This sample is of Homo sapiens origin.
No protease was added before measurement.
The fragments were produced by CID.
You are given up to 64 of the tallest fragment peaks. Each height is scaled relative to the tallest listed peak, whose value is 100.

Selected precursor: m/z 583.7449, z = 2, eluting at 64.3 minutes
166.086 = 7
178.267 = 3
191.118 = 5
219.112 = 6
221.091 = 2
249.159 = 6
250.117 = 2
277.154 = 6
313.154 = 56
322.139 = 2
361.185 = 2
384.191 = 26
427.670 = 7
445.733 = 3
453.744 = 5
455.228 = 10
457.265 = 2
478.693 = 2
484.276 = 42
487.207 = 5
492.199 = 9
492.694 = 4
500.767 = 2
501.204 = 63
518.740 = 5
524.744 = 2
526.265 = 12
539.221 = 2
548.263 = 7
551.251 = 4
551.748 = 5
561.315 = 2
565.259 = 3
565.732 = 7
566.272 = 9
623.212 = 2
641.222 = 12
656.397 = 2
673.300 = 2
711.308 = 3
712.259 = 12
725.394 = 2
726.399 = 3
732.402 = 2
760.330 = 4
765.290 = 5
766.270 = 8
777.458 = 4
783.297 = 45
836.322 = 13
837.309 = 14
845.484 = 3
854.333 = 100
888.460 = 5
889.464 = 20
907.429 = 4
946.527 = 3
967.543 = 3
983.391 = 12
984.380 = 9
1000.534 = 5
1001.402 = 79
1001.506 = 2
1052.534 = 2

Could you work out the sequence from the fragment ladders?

Precursor neutral mass is 1165.475 Da (m/z 583.7449, charge state 2+).

Reading the y ions from the C-terminus, with water plus a proton (19.018) as the start:
y1 166.086: +147.068 = F
y2 313.154: +147.068 = F
y3 384.191: +71.037 = A
y4 455.228: +71.037 = A
y5 526.265: +71.037 = A
y6 673.300: +147.035 = M(+15.99)
y7 760.330: +87.030 = S
End of the y ladder to MH+: 406.15 = an unassigned stretch

The b series goes from the N-terminus, and its starting value is a proton (1.007):
b ion 641.222: +640.215 = an unassigned stretch
b ion 712.259: +71.037 = A
b ion 783.297: +71.038 = A
b ion 854.333: +71.036 = A
b ion 1001.402: +147.069 = F
Mass difference, last b ion to MH+ minus H2O: 147.07 = F

Result: <406.15>SM(+15.99)AAAFF, incomplete where a mass is shown.

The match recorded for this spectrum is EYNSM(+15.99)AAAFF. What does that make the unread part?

Gap 406.15 -> EYN (406.149)
The whole peptide comes to 1165.475 Da, against 1165.475 measured.

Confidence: very high
Identified fragments:
- 854.333: b8
- 1001.402: b9
- 313.154: y2
- 783.297: b7
- 384.191: y3
- 837.309: b8-NH3
- 836.322: b8-H2O
- 712.259: b6
- 983.391: b9-H2O
- 641.222: b5
- 526.265: y5
- 455.228: y4
- 984.380: b9-NH3
- 766.270: b7-NH3
- 166.086: y1
- 219.112: internal AF
- 765.290: b7-H2O
- 551.748: prec-CH4SO^2+
- 191.118: internal AF-CO
- 760.330: y7
- 623.212: b5-H2O
- 673.300: y6
- 361.185: internal AAAF